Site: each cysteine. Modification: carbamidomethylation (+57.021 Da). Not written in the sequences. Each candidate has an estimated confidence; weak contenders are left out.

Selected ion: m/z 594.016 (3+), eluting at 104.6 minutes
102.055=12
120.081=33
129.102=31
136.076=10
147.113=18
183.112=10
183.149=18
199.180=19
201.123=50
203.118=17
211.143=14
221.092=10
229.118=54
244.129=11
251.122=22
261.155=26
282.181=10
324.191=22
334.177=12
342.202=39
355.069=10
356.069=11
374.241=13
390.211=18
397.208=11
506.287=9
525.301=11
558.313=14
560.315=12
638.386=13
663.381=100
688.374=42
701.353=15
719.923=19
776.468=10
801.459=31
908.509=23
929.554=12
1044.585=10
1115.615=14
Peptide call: EVILPLADKLGAAVGASR (99%)
Mods: none; Molecular formula: C79H138N22O24; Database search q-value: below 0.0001; Neutral mass: 1779.026 Da; Order not fixed by the main ion series: E1-V2, P5-L6, G11-A12, A13-V14, G15-R18
Matched peaks: y4 at 390.211; y6 at 560.315; y8 at 688.374; y9 at 801.459; y10 at 929.554; y11 at 1044.585; y12 at 1115.615; y12++ at 558.313; y14++ at 663.381; y15++ at 719.923; y16++ at 776.468; b2 at 229.118; b3 at 342.202; b3-H2O at 324.191; a1 at 102.055; a2 at 201.123; int. LP-CO at 183.149; int. LP at 211.143; int. DK at 244.129; int. PLA at 282.181; int. PLAD at 397.208; int. PLADK at 525.301; int. PLADKL at 638.386

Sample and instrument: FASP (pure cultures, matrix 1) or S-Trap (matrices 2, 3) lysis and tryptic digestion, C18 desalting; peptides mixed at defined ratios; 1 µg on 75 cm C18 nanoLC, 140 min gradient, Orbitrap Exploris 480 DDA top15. Protease for the digest: trypsin. The instrument was Orbitrap Exploris 480, and the fragmentation method was HCD.